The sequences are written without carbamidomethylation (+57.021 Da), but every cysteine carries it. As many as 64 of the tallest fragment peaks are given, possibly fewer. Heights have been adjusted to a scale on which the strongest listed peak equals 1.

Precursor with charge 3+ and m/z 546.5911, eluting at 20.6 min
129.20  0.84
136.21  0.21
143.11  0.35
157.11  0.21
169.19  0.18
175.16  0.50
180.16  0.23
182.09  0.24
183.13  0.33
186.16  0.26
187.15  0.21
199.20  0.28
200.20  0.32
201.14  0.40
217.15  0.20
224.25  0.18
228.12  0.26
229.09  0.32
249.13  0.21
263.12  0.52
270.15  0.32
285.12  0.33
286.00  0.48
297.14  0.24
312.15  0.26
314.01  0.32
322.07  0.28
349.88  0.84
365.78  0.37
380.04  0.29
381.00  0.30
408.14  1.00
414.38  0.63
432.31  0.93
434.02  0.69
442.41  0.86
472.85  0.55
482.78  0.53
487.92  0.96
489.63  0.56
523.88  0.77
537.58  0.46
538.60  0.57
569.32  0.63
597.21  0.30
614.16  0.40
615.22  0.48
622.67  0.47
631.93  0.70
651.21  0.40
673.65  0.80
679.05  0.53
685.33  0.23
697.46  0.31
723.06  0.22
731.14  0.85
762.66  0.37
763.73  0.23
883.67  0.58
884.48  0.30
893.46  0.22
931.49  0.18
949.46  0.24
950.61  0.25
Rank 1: IDM(ox)SEYGEKHSVAR
Confidence: very high
Alternatives: none in contention
Modified residues: oxidation on M3 | Error: -0.0 ppm | Matched intensity: 25% | Bond coverage: 8 of 13 | Order not fixed by the main ion series: I1-D2, S4-E5, G7-E8, S11-A13
Fragment ions:
* 136.21 = Y immonium
* 157.11 = y1-H2O
* 175.16 = y1
* 201.14 = a2
* 228.12 = y2-H2O
* 229.09 = b2
* 432.31 = y4
* 442.41 = y8^2+
* 523.88 = y9^2+
* 569.32 = y5
* 631.93 = y11^2+
* 697.46 = y6
* 883.67 = y8
* 884.48 = y8 iso1

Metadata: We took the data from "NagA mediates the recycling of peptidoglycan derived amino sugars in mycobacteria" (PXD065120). The sample under study is from Mycolicibacterium smegmatis. Conditions of this sample: material: whole cells; medium: Middlebrook 7H9; time: mid-exponential phase (OD600 0.8); genotype: wild type. The digesting enzyme was trypsin. Tandem mass spectra were obtained on Orbitrap Fusion. Fragments were measured at unit resolution, so match them within 0.5 m/z.